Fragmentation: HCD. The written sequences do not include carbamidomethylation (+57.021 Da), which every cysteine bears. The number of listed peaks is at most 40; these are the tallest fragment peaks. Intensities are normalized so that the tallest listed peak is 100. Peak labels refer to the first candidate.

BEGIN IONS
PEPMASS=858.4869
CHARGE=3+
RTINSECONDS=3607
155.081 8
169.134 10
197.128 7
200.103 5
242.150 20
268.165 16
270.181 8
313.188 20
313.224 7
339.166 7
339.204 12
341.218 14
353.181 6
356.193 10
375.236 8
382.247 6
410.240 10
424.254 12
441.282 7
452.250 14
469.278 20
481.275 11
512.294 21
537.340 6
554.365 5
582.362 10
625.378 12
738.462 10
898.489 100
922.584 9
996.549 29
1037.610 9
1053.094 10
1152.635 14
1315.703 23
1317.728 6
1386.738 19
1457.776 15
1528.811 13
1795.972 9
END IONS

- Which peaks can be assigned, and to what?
  375.236: y3 +SLR | 512.294: y4 +H | 625.378: y5 +I | 738.462: y6 +L | 922.584: y8 +AL | 1037.610: y9 +D | 1152.635: y10 +D | 1315.703: y11 +Y | 1386.738: y12 +A | 1457.776: y13 +A | 1528.811: y14 +A | 1795.972: y17 +PGL | 898.489: y17++ | 996.549: y19++ +PV | 1053.094: y20++ +L | 270.181: b3 +GVI | 469.278: b5 +QA | 582.362: b6 +L | 452.250: b5-NH3 | 441.282: a5 | 554.365: a6 | 155.081: internal PG | 169.134: internal PV-CO | 197.128: internal PV | 200.103: internal QA | 242.150: internal IQ | 268.165: internal PGL | 313.188: internal IQA | 339.204: internal PGLA | 341.218: internal VIQ | 410.240: internal QALP | 481.275: internal PGLAAA

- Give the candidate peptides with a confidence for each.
  GVIQALPVPGLAAAYDDALLIHSLR [0.99]

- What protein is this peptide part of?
  Interferon-inducible GTPase 5 (IRGC, Q6NXR0), residues 275 to 299.

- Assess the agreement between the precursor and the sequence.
  The calculated m/z equals 858.4865; accordingly, the error equals +0.5 ppm.

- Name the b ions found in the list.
  b3, b5 and b6.